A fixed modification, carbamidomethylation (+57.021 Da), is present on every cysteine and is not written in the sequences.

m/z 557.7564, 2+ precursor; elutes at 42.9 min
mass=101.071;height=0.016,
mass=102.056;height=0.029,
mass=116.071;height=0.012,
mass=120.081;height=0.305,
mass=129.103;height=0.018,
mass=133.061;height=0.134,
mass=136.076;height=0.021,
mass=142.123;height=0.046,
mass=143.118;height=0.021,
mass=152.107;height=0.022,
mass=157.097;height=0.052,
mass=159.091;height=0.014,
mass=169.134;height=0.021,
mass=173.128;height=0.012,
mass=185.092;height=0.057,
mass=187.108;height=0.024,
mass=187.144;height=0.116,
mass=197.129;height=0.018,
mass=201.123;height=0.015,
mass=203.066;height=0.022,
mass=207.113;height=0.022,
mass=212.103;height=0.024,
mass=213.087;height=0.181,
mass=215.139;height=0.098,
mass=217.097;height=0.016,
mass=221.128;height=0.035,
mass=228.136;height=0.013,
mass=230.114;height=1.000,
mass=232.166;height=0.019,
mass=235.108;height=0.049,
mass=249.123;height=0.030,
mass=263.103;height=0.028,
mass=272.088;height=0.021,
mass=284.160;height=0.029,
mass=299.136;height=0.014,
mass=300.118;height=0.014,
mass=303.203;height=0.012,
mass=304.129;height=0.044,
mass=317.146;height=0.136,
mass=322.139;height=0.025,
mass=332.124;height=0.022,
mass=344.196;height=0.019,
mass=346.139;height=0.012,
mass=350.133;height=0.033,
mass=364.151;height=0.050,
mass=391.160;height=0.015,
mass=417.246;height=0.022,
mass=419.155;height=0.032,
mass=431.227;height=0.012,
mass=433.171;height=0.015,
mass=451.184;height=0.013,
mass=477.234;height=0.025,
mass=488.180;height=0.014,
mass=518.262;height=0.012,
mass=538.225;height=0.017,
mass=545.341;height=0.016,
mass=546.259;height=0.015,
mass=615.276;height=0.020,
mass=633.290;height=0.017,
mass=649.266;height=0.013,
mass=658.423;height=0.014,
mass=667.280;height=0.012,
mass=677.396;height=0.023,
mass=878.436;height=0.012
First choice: LTFDSSFSPN (confidence 0.99)
PTMs: none
Cleavages seen: 5 of 9
Source protein: Non-selective voltage-gated ion channel VDAC1 (VDAC1, P21796)
Position in protein: 97-106
Taxon: Homo sapiens
Assignments:
| m/z | ion |
|---|---|
| 120.08 | imm. F |
| 133.06 | y1 |
| 157.10 | SP-CO internal |
| 185.09 | SP internal |
| 187.14 | a2 |
| 197.13 | b2-H2O |
| 203.07 | DS internal |
| 207.11 | SF-CO internal |
| 212.10 | y2-H2O |
| 213.09 | y2-NH3 |
| 215.14 | b2 |
| 217.10 | SF-H2O internal |
| 221.13 | TF-CO internal |
| 230.11 | y2 |
| 235.11 | SF internal |
| 249.12 | TF internal |
| 263.10 | FD internal |
| 299.14 | y3-H2O |
| 300.12 | y3-NH3 |
| 304.13 | SSF-H2O internal |
| 317.15 | y3 |
| 322.14 | SSF internal |
| 332.12 | FDS-H2O internal |
| 344.20 | b3-H2O |
| 346.14 | TFD-H2O internal |
| 350.13 | FDS internal |
| 364.15 | TFD internal |
| 451.18 | TFDS internal |
| 477.23 | b4 |
| 546.26 | b5-H2O |
| 633.29 | b6-H2O |

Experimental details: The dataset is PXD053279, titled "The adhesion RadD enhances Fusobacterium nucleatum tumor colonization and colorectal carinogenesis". This one is from Homo sapiens. Experimental condition: strain: HCT116 (prey membrane proteins); material: streptavidin pull-down eluate; genotype: wild type F. nucleatum bait; treatment: bait: biotinylated F. nucleatum membrane proteins. Peptides were produced with trypsin as the protease. Instrument: Q Exactive HF; fragmentation: HCD.